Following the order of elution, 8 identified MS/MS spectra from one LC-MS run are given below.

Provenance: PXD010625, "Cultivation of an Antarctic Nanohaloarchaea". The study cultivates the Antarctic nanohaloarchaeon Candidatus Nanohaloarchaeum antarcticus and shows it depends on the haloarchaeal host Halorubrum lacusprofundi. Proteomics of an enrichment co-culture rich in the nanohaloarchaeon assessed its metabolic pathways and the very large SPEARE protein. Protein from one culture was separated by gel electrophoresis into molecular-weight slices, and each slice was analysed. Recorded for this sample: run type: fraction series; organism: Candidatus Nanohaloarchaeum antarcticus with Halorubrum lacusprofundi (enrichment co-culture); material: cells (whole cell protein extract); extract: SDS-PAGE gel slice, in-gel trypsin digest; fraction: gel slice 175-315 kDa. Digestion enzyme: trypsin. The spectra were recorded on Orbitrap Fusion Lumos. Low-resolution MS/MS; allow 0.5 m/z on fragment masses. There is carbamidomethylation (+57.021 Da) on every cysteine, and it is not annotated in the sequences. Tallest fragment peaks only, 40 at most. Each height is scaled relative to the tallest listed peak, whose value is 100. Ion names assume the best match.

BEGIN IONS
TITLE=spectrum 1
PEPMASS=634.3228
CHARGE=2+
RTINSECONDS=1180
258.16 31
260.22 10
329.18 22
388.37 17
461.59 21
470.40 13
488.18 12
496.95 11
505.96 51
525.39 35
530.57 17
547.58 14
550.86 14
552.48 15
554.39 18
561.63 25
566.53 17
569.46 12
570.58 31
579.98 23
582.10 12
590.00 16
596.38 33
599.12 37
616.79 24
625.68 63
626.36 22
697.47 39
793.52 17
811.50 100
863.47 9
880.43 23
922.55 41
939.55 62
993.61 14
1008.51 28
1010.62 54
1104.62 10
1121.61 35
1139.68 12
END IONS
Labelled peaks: 260.22 = y2 +LK, 388.37 = y3 +Q, 525.39 = y4 +H, 596.38 = y5 +A, 697.47 = y6 +T, 811.50 = y7 +N, 939.55 = y8 +Q, 470.40 = y8++, 1010.62 = y9 +A, 505.96 = y9++, 1139.68 = y10 +E, 570.58 = y10++, 599.12 = y11++ +G, 258.16 = b3 +AGE, 329.18 = b4 +A, 880.43 = b9, 1008.51 = b10 +Q, 1121.61 = b11 +L, 793.52 = y7-H2O, 922.55 = y8-NH3, 993.61 = y9-NH3, 496.95 = y9-H2O++, 590.00 = y11-H2O++, 863.47 = b9-NH3, 1104.62 = b11-NH3, 625.68 = precursor-H2O++
Candidate: AGEAQNTAHQLK
Match confidence: 99%
Cleavages seen: 11 of 11

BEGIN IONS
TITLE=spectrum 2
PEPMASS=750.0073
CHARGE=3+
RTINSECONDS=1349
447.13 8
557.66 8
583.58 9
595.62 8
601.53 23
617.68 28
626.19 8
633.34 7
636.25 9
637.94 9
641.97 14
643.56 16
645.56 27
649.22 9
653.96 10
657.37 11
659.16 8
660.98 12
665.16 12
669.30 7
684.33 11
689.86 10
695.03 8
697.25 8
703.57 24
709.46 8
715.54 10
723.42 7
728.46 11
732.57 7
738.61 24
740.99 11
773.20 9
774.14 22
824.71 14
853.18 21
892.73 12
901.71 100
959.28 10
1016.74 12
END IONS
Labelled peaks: 645.56 = y13++, 738.61 = y15++ +AD, 774.14 = y16++ +A, 824.71 = y17++ +T, 853.18 = y18++ +G, 901.71 = y19++ +P, 1016.74 = y21++ +DD, 447.13 = b4, 773.20 = b8
Candidate: TDDDPGTAADANATGESGTAVRR
Match confidence: 90%
Cleavages seen: 7 of 22

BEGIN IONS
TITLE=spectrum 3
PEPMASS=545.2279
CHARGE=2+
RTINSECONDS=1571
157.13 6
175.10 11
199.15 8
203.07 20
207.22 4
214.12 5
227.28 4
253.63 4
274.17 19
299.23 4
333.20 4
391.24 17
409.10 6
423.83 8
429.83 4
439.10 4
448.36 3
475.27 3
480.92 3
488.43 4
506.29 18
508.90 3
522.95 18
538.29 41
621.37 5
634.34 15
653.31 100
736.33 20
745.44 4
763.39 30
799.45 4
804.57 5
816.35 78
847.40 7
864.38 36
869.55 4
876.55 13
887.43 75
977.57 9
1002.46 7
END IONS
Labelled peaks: 391.24 = y3 +SER, 538.29 = y4 +F, 653.31 = y5 +D, 816.35 = y6 +Y, 887.43 = y7 +A, 1002.46 = y8 +D, 203.07 = b2 +SD, 274.17 = b3 +A, 157.13 = y1-H2O, 799.45 = y6-NH3, 869.55 = y7-H2O, 175.10 = y1 or a2
Candidate: SDAYDFSER
Match confidence: 99%
Cleavages seen: 6 of 8

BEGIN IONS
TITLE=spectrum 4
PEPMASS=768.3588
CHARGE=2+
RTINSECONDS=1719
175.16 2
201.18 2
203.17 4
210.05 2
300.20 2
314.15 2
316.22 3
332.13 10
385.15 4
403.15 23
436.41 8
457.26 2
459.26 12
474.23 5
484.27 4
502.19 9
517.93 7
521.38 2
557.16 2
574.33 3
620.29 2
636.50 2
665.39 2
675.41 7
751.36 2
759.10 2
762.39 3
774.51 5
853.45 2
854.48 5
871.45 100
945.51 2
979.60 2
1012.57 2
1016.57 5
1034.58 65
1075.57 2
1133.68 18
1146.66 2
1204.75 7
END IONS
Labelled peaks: 459.26 = y3 +HFR, 574.33 = y4 +D, 675.41 = y5 +T, 774.51 = y6 +V, 871.45 = y7 +P, 436.41 = y7++, 1034.58 = y8 +Y, 517.93 = y8++, 1133.68 = y9 +V, 1204.75 = y10 +A, 203.17 = b2 +SD, 332.13 = b3 +E, 403.15 = b4 +A, 502.19 = b5 +V, 665.39 = b6 +Y, 762.39 = b7 +P, 853.45 = y7-H2O, 854.48 = y7-NH3, 1016.57 = y8-H2O, 314.15 = b3-H2O, 385.15 = b4-H2O, 484.27 = b5-H2O, 945.51 = b9-NH3, 474.23 = a5
Candidate: SDEAVYPVTDHFR
Match confidence: 99%
Cleavages seen: 9 of 12

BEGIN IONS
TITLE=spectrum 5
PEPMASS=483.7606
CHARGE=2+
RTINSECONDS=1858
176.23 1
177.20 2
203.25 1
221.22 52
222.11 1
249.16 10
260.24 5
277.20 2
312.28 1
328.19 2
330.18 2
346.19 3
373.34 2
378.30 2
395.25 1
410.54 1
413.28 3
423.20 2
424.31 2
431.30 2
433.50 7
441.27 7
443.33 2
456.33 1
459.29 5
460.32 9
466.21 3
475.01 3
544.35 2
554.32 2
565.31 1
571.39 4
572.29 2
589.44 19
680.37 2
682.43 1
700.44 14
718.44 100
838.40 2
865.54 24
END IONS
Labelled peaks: 260.24 = y2 +LK, 373.34 = y3 +L, 460.32 = y4 +S, 589.44 = y5 +E, 718.44 = y6 +E, 865.54 = y7 +F, 433.50 = y7++, 249.16 = b2 +TF, 571.39 = y5-H2O, 700.44 = y6-H2O, 424.31 = y7-H2O++, 221.22 = a2, 475.01 = precursor-H2O++
Candidate: TFEESLLK
Match confidence: 99%
Cleavages seen: 6 of 7

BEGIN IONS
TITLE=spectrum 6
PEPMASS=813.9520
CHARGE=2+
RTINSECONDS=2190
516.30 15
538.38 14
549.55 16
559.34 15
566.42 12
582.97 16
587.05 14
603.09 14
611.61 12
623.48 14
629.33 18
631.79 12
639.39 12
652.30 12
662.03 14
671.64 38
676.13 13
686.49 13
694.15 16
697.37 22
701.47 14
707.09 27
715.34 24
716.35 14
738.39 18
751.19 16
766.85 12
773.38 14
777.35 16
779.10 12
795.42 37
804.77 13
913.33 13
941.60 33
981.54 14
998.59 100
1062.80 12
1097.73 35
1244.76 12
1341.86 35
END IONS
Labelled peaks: 516.30 = y4, 941.60 = y8, 998.59 = y9 +G, 1097.73 = y10 +V, 549.55 = y10++, 1244.76 = y11 +F, 1341.86 = y12 +P, 671.64 = y12++, 707.09 = y13++ +A, 686.49 = b7, 629.33 = y5 or b6, 981.54 = b10-NH3 or y9-NH3
Candidate: LTAPFVGPQSILNNR
Match confidence: 99%
Cleavages seen: 7 of 14

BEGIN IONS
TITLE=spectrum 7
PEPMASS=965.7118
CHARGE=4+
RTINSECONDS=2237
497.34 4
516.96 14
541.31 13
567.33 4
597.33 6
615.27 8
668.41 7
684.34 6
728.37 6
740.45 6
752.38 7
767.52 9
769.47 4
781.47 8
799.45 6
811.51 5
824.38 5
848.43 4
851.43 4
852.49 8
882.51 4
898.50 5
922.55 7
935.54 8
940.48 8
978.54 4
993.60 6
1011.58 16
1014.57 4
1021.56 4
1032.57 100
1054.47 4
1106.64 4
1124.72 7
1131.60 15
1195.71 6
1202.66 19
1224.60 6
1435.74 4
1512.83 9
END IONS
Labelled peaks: 848.43 = y8, 935.54 = y9 +S, 1032.57 = y10 +P, 516.96 = y10++, 1131.60 = y11 +V, 1202.66 = y12 +A, 1512.83 = y15 +PNV, 978.54 = y20++, 740.45 = b7, 811.51 = b8 +A, 940.48 = b9 +E, 1011.58 = b10 +A, 1124.72 = b11 +I, 1195.71 = b12 +A, 1014.57 = y10-H2O, 922.55 = b9-H2O, 993.60 = b10-H2O, 1106.64 = b11-H2O
Candidate: IETPVAEAEAIAVDDGPEPADAADPNVAVPSDDEAIASK
Match confidence: 90%
Cleavages seen: 13 of 38

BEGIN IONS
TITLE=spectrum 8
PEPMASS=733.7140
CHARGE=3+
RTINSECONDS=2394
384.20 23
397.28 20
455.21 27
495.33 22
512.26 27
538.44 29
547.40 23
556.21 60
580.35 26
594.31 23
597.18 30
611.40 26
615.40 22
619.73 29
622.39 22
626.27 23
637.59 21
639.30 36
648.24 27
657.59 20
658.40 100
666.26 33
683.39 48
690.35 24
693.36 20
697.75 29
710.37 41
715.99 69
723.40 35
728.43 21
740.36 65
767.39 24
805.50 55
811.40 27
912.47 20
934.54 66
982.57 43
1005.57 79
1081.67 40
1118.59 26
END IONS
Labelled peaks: 658.40 = y6, 805.50 = y7 +F, 934.54 = y8 +E, 1005.57 = y9 +A, 1118.59 = y10 +L, 982.57 = b10, 1081.67 = b11 +V, 538.44 = b6-H2O
Candidate: SVGNVVEPEAVLAEFPVDATR
Match confidence: 90%
Cleavages seen: 6 of 20